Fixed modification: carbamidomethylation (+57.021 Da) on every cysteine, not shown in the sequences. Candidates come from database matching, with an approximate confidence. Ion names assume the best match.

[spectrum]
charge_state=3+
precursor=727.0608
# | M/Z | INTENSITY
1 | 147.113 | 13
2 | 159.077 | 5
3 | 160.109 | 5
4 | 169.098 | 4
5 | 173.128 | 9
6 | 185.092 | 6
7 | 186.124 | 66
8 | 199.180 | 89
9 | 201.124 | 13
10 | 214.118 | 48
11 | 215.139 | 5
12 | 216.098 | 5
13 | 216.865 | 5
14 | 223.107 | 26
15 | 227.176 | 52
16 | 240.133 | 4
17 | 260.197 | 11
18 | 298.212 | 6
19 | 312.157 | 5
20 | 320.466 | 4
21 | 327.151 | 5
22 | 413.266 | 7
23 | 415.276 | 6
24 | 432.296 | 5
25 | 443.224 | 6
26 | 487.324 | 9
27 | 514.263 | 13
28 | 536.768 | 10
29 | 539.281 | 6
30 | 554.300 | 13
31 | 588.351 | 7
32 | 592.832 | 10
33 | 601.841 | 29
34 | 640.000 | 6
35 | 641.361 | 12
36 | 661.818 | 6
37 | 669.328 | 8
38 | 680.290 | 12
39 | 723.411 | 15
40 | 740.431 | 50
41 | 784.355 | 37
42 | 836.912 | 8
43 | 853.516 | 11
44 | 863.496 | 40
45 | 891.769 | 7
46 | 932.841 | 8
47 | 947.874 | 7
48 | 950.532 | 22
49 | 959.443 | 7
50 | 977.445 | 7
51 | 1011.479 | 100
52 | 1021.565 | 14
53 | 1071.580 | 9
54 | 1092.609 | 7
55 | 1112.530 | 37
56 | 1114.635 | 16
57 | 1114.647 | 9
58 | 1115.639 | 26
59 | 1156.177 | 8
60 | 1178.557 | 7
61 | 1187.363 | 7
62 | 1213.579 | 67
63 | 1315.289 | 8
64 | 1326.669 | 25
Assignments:
- 147.113: y1 +K
- 260.197: y2 +L
- 554.300: y4 +MY
- 669.328: y5 +D
- 784.355: y6 +D
- 1011.479: y9 +GGI
- 1112.530: y10 +T
- 1213.579: y11 +T
- 1326.669: y12 +L
- 227.176: b2 +IL
- 298.212: b3 +A
- 641.361: b7
- 740.431: b8 +V
- 853.516: b9 +I
- 723.411: b8-17
- 199.180: a2
- 159.077: int. TG
- 186.124: int. NV-28
- 214.118: int. NV
- 215.139: int. LT
- 216.098: int. TGG
Sequence: ILATGANVILTTGGIDDMYLK (prob. 99%)
Mods: none; Molecular formula: C97H163N23O31S; Theoretical neutral mass: 2178.1606 Da; Precursor mass error: -0.0 ppm; Matched intensity: 61%; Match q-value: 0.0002; Observed mass: 2178.161 Da; Residues whose order the peaks leave open: T4-N7, G13-I15, M18-Y19

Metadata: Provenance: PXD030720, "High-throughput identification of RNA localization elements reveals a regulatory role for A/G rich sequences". This sample is of Mus musculus origin. Sample details: material: RNA pull-down eluate from differentiated neuronal cell lysate; extract: desthiobiotinylated RNA affinity purification. Digestion of the proteins employed trypsin. Mass spectrometer used: Q Exactive HF. Multiply charged fragments may be listed at their singly charged m/z, since the data were charge-deconvoluted.